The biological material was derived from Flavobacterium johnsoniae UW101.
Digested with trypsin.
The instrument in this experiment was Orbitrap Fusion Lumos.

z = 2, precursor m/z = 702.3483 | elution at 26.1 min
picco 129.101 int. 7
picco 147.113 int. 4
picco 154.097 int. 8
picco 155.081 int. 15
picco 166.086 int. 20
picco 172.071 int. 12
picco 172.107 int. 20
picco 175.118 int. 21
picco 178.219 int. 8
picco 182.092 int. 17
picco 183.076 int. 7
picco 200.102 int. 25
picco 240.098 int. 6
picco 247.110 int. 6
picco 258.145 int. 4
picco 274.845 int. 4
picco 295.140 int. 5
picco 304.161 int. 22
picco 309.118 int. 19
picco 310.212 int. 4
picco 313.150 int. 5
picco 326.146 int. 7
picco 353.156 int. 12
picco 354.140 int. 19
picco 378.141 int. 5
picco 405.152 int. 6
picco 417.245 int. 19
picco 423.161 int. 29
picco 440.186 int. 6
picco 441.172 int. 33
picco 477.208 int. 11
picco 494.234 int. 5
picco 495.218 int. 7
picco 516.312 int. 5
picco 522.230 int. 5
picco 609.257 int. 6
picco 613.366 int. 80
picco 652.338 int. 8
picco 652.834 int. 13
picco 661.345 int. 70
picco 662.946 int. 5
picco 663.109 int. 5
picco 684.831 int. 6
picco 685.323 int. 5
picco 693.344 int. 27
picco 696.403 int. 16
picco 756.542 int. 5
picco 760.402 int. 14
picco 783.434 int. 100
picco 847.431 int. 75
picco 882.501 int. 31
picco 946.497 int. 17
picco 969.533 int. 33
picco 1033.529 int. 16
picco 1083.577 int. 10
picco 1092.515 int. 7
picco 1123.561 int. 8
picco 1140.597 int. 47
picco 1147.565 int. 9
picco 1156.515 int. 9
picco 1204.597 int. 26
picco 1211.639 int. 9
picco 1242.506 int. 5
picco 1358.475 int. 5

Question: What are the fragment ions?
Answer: y_1+ 175.118, y_2+ 304.161, y_3+ 417.245, y_4+ 516.312, y_5+ 613.366, y_6+ 760.402, y_7+ 847.431, y_8+ 946.497, y_9+ 1033.529, y_10+ 1147.565, y_11+ 1204.597, b_2+ 200.102, y_6-CH4SO+ 696.403, y_7-CH4SO+ 783.434, y_8-CH4SO+ 882.501, y_9-CH4SO+ 969.533, y_10-CH4SO+ 1083.577, y_11-CH4SO+ 1140.597, y_12-CH4SO+ 1211.639, b_2-H2O+ 182.092, b_2-NH3+ 183.076, b_3-NH3+ 240.098, b_4-H2O+ 353.156, b_4-NH3+ 354.140, b_5-H2O+ 440.186, b_5-NH3+ 441.172, a_2+ 172.107, parent-H2O++ 693.344, int GN 172.071, int PVI 310.212

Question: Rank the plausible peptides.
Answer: QAGNSVSM[Oxidation]PVIER
P(correct): 99%

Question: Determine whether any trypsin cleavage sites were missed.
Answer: Missed cleavages: none.

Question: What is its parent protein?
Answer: Cytosine-specific methyltransferase (Fjoh_0652, A5FM76), residues 293 to 305.

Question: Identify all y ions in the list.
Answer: y1, y2, y3, y4, y5, y6, y7, y8, y9, y10 and y11.

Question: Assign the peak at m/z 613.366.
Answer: The peak at m/z 613.366 is y_5+: the last 5 residues (PVIER), charge 1+.